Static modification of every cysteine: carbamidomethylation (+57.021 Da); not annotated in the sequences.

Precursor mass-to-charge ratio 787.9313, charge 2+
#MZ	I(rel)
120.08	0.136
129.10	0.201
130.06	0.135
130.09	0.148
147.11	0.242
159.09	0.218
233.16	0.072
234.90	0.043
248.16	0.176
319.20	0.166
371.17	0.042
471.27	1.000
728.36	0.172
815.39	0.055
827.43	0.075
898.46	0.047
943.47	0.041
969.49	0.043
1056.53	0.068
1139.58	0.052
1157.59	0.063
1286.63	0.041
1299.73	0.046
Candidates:
#1 FLADRPDAGITVATK	confident
Mass error: +1.0 ppm | Explained intensity: 43% | Residues the ladder does not order: F1-D7, A8-G9
Peak assignments: y1+ = 147.11, y2+ = 248.16, y3+ = 319.20, b7+ = 815.39, b9+ = 943.47, b10+ = 1056.53, b11+ = 1157.59, y1-H2O+ = 129.10, y1-NH3+ = 130.09, b11-H2O+ = 1139.58, a2+ = 233.16, immonium F = 120.08

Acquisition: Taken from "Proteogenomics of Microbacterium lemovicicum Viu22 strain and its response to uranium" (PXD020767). The sample was obtained from Microbacterium sp. LEw-1055. Sample details: strain: Viu22. Peptides were produced with trypsin as the protease. Spectra from Q Exactive HF.